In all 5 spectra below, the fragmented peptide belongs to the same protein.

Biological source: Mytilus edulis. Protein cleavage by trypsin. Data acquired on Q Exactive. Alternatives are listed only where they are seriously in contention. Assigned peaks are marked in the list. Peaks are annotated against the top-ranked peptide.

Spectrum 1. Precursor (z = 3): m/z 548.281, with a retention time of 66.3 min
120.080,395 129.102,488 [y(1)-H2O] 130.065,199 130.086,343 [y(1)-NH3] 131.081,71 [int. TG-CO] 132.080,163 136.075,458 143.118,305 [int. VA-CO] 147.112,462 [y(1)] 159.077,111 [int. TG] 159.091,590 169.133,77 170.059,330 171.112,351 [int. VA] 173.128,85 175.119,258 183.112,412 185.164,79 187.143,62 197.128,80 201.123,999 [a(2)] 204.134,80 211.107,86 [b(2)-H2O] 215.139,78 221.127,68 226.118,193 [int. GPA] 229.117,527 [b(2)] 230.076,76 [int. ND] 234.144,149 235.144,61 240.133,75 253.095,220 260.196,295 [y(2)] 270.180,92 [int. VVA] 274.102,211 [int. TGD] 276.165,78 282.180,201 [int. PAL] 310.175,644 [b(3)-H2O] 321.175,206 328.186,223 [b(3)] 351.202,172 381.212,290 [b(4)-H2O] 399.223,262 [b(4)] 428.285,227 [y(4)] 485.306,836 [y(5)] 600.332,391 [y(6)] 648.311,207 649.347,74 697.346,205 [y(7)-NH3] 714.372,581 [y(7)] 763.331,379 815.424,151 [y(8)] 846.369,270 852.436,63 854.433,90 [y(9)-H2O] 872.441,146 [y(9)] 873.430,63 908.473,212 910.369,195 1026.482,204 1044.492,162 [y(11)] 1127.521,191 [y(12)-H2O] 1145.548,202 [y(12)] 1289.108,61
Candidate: EVVAVTGDGTNDGPALK [99%]

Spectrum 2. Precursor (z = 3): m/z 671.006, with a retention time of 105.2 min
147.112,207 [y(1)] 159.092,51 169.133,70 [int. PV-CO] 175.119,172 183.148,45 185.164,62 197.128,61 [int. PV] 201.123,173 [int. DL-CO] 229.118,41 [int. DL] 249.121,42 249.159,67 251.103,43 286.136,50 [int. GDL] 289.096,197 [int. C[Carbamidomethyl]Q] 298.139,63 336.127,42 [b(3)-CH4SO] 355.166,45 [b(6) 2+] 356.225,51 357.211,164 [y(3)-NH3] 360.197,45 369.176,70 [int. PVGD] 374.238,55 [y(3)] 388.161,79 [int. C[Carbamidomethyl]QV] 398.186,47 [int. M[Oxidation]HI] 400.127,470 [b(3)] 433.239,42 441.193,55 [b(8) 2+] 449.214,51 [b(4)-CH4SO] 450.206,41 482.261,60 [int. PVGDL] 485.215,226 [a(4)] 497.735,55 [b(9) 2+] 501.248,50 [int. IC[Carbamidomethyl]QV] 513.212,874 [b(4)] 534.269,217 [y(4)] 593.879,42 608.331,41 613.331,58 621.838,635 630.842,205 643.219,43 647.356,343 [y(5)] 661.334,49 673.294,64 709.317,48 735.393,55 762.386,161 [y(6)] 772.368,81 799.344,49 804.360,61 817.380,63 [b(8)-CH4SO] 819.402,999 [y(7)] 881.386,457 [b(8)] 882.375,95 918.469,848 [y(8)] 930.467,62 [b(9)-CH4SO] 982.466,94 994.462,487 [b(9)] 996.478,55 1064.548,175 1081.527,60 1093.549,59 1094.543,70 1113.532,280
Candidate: DM[Oxidation]HIPVGDLVVGDIC[Carbamidomethyl]QVK [99%]

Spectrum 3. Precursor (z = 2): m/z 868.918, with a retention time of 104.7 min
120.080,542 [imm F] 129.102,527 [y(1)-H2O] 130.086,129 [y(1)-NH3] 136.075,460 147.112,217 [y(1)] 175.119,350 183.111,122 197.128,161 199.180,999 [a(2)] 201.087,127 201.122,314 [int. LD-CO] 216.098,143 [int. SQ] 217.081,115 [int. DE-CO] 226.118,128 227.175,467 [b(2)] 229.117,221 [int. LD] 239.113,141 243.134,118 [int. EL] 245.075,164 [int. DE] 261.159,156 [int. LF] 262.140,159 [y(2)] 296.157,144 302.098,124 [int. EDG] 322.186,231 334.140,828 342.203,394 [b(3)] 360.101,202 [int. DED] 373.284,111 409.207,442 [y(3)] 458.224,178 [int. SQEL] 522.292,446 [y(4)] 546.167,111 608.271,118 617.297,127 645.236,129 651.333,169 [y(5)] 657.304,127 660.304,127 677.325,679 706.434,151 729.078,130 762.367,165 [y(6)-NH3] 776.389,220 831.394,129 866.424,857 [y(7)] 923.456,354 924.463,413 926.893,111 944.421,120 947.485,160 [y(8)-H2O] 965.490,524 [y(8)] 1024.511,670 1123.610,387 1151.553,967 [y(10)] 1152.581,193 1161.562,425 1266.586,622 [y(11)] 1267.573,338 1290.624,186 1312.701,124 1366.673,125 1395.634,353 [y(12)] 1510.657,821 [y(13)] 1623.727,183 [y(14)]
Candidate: ILDEDGEVSQELFDK [99%]

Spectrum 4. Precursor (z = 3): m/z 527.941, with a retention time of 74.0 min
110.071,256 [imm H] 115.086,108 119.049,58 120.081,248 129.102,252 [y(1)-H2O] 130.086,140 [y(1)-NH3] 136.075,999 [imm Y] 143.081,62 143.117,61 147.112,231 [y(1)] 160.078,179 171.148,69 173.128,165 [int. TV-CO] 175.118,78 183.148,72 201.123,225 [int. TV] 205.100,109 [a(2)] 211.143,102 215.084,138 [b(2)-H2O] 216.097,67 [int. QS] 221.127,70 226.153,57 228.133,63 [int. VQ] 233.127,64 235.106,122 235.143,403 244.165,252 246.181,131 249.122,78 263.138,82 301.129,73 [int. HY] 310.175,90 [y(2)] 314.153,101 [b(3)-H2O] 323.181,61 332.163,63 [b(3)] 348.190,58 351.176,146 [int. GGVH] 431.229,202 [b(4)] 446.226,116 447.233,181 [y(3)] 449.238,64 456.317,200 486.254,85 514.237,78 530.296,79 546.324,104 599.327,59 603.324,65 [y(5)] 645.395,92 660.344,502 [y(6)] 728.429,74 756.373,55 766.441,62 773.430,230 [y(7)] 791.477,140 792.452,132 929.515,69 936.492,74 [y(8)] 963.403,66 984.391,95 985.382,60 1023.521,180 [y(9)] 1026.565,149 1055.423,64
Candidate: MTVVQSYIGGVHYK [99%]

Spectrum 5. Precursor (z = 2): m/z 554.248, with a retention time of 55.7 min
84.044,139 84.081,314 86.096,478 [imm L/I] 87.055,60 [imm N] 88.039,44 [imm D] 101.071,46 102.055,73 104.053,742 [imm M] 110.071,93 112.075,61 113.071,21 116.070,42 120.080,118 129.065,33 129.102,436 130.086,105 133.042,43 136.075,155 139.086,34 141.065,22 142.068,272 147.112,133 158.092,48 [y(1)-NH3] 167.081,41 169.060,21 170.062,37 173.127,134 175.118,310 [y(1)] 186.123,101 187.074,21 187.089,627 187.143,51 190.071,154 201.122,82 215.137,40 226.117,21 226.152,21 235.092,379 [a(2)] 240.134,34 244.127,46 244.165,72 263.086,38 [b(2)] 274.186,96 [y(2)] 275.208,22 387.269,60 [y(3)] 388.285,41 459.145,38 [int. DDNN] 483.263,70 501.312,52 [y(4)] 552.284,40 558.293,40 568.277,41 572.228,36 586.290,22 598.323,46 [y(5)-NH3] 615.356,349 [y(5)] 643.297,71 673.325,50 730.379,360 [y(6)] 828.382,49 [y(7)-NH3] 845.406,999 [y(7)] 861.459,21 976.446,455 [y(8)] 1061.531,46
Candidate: MMDDNNLVR [99%]

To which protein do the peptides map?
Calcium-transporting ATPase (MEDL_42042, A0A8S3TCB2).

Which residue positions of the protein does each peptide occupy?
DMHIPVGDLVVGDICQVK (187-204), MMDDNNLVR (460-468), MTVVQSYIGGVHYK (495-508), ILDEDGEVSQELFDK (761-775), EVVAVTGDGTNDGPALK (808-824).

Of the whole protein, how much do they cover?
73/972 residues (8%).